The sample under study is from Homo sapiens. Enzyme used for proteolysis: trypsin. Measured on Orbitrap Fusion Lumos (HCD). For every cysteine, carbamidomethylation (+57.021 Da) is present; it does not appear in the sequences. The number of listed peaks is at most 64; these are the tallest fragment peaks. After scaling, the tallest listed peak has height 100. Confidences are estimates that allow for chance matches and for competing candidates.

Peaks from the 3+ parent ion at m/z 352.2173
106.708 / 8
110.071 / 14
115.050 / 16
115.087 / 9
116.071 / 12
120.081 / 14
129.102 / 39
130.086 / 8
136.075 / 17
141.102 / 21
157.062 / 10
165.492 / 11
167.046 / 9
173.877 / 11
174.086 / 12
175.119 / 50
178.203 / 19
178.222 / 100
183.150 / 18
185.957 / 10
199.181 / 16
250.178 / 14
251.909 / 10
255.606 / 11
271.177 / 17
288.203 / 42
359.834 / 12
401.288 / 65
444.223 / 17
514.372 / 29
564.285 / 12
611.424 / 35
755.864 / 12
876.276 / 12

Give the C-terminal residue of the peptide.
R = arginine.

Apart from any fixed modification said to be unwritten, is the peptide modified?
Yes, namely a diglycine remnant of ubiquitin on K3.

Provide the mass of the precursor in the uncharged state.
It is 1053.630 Da, since (m/z − 1.00728) × 3 gives that value.

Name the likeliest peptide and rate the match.
SNK[+114.0429]PIILR
Match confidence: confident

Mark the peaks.
y(1) at 175.119 | y(2) at 288.203 | y(3) at 401.288 | y(4) at 514.372 | y(5) at 611.424 | b(3) at 444.223 | y(2)-17 at 271.177 | a(2) at 174.086

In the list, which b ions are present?
b3.

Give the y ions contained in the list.
y1, y2, y3, y4 and y5.

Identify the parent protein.
Desmoplakin (DSP, P15924), residues 457 to 464.